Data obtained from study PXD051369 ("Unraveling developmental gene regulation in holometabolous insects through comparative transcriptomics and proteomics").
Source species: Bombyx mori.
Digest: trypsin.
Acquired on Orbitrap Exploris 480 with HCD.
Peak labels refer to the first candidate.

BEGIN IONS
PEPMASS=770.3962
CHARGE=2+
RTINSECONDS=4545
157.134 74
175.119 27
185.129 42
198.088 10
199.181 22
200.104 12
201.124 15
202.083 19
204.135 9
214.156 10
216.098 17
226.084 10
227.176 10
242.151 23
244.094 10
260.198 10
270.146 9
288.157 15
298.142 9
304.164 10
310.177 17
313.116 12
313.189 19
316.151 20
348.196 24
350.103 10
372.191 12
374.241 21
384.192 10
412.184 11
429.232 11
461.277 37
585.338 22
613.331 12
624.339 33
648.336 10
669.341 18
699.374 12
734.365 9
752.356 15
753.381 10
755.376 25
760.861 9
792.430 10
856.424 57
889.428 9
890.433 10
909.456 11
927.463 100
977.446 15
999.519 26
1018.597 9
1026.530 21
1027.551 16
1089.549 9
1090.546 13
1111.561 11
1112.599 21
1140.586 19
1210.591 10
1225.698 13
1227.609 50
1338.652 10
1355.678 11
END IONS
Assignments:
927.46 → y8
157.13 → a2
856.42 → y7
1227.61 → y11
185.13 → b2
461.28 → y4
624.34 → y5
755.38 → y6
242.15 → int. LQ
585.34 → a6
1026.53 → y9
374.24 → y3
1140.59 → y10
202.08 → int. SN
313.19 → b3
669.34 → y12-H2O++
216.10 → int. QS
372.19 → int. SNVA
613.33 → b6
909.46 → y8-H2O
1355.68 → y12
198.09 → int. QS-H2O
260.20 → y2
1338.65 → y12-NH3
214.16 → int. LQ-CO
1210.59 → y11-NH3
Call: ALQSNVATMYSNLK
Confidence in the match: confident, 99%
Chemical formula: C66H110N18O22S
Matched intensity: 58%
Bonds covered: 11 of 13
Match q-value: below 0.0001
Neutral mass: 1538.778 Da
Order not fixed by the main ion series: A1-L2, L13-K14